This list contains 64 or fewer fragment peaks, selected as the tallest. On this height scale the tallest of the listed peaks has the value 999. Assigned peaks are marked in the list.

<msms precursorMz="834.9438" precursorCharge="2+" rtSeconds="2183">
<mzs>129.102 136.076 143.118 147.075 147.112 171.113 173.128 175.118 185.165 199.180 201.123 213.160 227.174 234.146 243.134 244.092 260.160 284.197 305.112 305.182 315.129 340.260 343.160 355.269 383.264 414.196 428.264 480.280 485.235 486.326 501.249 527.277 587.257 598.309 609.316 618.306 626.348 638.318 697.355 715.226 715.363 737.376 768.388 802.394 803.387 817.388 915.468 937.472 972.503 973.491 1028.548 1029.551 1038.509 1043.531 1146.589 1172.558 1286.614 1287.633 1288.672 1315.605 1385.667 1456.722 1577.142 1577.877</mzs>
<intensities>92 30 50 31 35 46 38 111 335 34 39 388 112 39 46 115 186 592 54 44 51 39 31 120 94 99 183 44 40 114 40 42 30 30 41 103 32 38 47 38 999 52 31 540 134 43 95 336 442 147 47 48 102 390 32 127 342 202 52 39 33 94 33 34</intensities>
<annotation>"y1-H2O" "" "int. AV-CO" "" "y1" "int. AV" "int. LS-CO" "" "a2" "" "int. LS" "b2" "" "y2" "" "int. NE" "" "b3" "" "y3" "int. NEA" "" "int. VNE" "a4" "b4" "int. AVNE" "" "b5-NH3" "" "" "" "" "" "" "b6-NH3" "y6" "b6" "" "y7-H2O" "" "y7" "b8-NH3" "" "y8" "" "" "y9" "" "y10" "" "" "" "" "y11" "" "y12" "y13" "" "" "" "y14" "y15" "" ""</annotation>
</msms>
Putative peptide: VIAVNEAGLSPPSEASK (99%)
Theoretical neutral mass: 1667.8730 Da
Mass error: +0.0 ppm
Backbone bonds with an ion: 13 of 16
Measured neutral mass: 1667.873 Da

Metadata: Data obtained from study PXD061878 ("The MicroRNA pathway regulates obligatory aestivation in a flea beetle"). Sample organism: Psylliodes chrysocephalus. Sample details: material: whole body, adult females (pool of 4). Proteins were digested with trypsin. The fragmentation method was HCD, and the measurements were made on Q Exactive.